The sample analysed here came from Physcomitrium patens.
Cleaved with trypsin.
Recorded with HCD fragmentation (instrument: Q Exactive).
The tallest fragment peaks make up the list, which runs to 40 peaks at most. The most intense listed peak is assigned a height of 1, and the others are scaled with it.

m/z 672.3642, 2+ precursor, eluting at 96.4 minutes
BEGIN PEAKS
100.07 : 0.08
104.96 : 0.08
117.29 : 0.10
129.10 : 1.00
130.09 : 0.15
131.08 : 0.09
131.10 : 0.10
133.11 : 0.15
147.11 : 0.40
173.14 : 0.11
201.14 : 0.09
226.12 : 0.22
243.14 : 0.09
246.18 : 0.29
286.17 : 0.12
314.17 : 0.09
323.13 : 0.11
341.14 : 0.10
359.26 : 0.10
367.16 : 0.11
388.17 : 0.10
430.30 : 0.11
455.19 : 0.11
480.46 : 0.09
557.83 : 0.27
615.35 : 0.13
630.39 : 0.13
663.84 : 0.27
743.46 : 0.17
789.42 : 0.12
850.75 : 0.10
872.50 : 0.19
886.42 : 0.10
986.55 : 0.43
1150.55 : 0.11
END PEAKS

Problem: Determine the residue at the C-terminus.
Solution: Lysine, symbol K.

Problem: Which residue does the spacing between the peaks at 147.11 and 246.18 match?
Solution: The gap is 99.07, which matches valine (V), residue mass 99.07.

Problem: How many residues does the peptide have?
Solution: 12 amino acid residues.

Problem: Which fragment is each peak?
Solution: y_1 +K at 147.11 | y_2 +V at 246.18 | y_3 +L at 359.26 | y_4 +A at 430.30 | y_6 +AE at 630.39 | y_7 +I at 743.46 | y_8 +E at 872.50 | y_9 +N at 986.55 | y_10++ +K at 557.83 | y_1-H2O at 129.10 | y_1-NH3 at 130.09 | b_3-NH3 at 341.14 | b_4-NH3 at 455.19 | prec-NH3++ at 663.84 | internal NK at 243.14

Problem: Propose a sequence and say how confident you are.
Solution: {"DNKNEIAEALVK": "high"}

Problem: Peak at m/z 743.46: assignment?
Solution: The annotation at m/z 743.46 is y_7, which stands for the last 7 residues (IAEALVK), charge 1+.

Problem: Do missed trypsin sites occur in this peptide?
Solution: It contains 1, located after K3.